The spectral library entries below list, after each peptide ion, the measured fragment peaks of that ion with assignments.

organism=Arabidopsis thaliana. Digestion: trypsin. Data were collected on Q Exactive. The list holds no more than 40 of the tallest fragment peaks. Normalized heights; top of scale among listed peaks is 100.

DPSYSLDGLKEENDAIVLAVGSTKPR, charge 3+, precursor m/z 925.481
BEGIN PEAKS
408.239 6 y_8^2
445.172 10 b_4-H2O
550.215 6 b_5
588.351 14 y_5
645.373 66 y_6
663.311 8 b_6
744.435 60 y_7
778.335 7 b_7
782.352 35 b_14^2
800.370 7
803.876 14
809.359 16 b_15-NH3^2
815.475 90 y_8
817.861 57 b_15^2
835.353 6 b_8
861.416 6
868.918 30
874.409 29 b_16^2
887.482 14
928.561 100 y_9
943.520 13
948.434 17 b_9
999.543 9
1027.632 88 y_10
1056.562 9 y_20^2
1077.504 20
1101.541 6
1113.520 12
1128.578 12
1140.722 10 y_11
1156.628 33 y_22^2
1172.565 10
1224.582 25
1238.672 12
1247.634 16
1325.630 35
1438.670 11
1607.791 13
1634.731 54 b_15
1747.807 20 b_16
END PEAKS
Posterior probability: 99%

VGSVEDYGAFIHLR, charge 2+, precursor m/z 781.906
BEGIN PEAKS
244.134 8
325.187 5 b_4-H2O
389.181 4
425.283 11
465.290 4
483.264 4
530.313 6
538.360 8
588.284 5
660.345 5 y_11^2
685.423 12 y_5
703.378 4
732.373 5 y_13^2
739.397 5
749.905 13
756.457 9 y_6
767.393 7
772.892 4
798.474 5
813.480 45 y_7
913.507 21
937.469 4
949.471 10
961.578 4
976.542 51 y_8
995.501 6
1026.581 7
1074.524 6
1091.569 67 y_9
1109.539 13
1160.568 6
1175.564 19
1192.576 6
1202.590 16
1210.584 5
1220.612 100 y_10
1290.593 6
1319.680 13 y_11
1406.709 7 y_12
1463.739 13 y_13
END PEAKS
Posterior probability: 99%